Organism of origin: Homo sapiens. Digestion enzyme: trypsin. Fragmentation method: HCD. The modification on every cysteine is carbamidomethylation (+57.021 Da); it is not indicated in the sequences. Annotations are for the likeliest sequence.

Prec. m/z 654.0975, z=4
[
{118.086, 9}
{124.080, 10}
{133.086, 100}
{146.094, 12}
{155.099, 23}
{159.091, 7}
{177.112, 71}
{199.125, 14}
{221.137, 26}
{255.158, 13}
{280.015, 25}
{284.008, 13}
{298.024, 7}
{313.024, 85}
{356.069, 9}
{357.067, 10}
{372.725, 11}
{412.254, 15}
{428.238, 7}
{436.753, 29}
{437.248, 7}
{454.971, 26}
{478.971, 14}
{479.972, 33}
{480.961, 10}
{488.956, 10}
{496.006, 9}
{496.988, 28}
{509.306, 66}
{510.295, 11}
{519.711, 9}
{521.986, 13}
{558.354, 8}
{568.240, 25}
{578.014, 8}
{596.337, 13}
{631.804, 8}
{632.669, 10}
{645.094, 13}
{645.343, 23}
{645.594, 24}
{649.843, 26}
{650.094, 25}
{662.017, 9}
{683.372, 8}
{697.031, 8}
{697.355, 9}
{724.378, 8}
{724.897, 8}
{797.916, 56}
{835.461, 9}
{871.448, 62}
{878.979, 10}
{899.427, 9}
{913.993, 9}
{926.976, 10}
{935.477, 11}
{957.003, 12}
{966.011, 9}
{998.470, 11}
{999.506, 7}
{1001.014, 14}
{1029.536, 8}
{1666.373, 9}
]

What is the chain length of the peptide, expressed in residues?
It has 23 residues.

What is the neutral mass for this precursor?
Mass (neutral) 2612.361 Da, computed as (m/z − 1.00728) × 4.

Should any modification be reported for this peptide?
No, none to report.

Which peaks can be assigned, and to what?
Imm-W 159.091
y5²⁺ 255.158
b6²⁺ 372.725
y4 412.254
b7-NH3²⁺ 428.238
b7²⁺ 436.753
y5 509.306
b8²⁺ 510.295
b5 558.354
y6 596.337
p-NH3⁴⁺ 649.843
p-NH3⁴⁺+i 650.094
y7 683.372
y14²⁺ 724.378
y15²⁺ 797.916
b13²⁺ 835.461
y16²⁺ 871.448
b14²⁺ 878.979
b15-NH3²⁺ 913.993
y17-NH3²⁺ 926.976
y17²⁺ 935.477
b16-H2O²⁺ 957.003
b16²⁺ 966.011
b17-NH3²⁺ 1001.014

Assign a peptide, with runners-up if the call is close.
KKSTIWQFFSRLFSSSSSPPPAK
Reliability: 99%
Not ruled out: none in contention

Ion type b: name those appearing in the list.
b5, b6, b7, b8, b13, b14 and b16.